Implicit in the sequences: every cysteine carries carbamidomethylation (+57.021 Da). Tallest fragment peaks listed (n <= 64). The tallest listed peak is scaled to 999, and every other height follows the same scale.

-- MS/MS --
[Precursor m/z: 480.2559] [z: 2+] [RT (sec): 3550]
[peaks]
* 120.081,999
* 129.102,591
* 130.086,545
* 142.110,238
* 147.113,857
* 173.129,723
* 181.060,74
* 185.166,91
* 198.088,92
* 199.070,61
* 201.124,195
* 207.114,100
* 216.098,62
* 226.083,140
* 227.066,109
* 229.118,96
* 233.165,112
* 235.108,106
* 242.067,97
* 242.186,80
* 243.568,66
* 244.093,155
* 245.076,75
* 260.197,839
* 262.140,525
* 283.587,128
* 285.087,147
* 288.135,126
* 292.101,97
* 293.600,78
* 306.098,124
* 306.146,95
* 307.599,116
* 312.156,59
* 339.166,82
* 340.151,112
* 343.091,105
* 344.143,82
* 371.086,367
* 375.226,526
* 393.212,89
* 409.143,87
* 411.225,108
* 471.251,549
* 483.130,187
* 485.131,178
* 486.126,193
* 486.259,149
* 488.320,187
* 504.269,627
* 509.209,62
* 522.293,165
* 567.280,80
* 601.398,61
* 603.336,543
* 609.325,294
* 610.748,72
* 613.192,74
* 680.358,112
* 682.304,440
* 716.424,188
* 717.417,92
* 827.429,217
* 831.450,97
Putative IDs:
  QDVLEDLK [weak]
  QDLVEDLK [weak]
The order of two neighbouring residues is in doubt.
Precursor neutral mass: 958.497 Da
Matched peaks for the first candidate:
129.102,y1-H2O+
130.086,y1-NH3+
147.113,y1+
216.098,a2+
226.083,b2-H2O+
227.066,b2-NH3+
242.186,y2-H2O+
244.093,b2+
260.197,y2+
375.226,y3+
471.251,precursor-H2O++
486.259,y4-H2O+
504.269,y4+
567.280,b5-H2O+
682.304,b6-H2O+
716.424,y6+
831.450,y7+

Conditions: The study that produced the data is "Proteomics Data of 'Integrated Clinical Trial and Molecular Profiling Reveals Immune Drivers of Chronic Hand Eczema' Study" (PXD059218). In terms of species, the sample is from Homo sapiens. Conditions of this sample: material: skin. Cleaved with trypsin. Spectra were recorded on Orbitrap Exploris 480 using HCD fragmentation.